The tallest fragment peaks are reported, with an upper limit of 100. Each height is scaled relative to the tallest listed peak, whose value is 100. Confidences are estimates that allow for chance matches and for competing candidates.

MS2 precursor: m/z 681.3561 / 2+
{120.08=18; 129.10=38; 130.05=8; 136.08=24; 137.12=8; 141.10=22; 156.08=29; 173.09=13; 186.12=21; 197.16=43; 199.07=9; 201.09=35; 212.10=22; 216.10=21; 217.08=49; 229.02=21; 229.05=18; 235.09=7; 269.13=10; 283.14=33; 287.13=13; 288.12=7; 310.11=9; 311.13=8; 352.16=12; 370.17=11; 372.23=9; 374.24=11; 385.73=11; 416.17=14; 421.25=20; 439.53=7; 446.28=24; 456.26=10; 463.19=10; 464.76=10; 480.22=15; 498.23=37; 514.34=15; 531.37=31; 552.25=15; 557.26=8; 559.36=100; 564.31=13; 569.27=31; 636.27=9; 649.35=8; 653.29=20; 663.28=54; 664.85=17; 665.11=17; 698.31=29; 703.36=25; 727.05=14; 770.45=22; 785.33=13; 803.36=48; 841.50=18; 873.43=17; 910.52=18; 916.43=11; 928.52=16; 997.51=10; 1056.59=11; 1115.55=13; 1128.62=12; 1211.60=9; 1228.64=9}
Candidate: (+57.02)-KFLIPNASQAES, 0.65 / K(+57.02)FLIPNASQAES, 0.20
The peaks do not settle the modification site.
Identified fragments (first sequence): Imm-F = 120.08, b1 = 186.12, y2-H2O = 217.08, y2 = 235.09, int(PNA) = 283.14, int(ASQ) = 287.13, y3-H2O = 288.12, int(PNAS) = 370.17, int(FLI) = 374.24, b6++ = 385.73, y4-H2O = 416.17, b7++ = 421.25, b3 = 446.28, b8-NH3++ = 456.26, b8++ = 464.76, int(PNASQ) = 498.23, a4 = 531.37, b4 = 559.36, b10++ = 564.31, int(PNASQA) = 569.27, b6 = 770.45, y8-H2O = 785.33, y8 = 803.36, b7 = 841.50, b8-H2O = 910.52, y9 = 916.43, b8 = 928.52, b9 = 1056.59

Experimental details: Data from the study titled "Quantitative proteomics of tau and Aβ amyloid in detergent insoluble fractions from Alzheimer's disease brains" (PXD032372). The sample was obtained from Homo sapiens. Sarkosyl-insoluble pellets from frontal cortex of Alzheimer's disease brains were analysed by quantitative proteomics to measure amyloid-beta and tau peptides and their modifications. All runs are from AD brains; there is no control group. Sample details: material: frontal cortex; clinical group: Alzheimer's disease. Protein cleavage by Lys-N. Instrument and fragmentation method: Orbitrap Eclipse, HCD.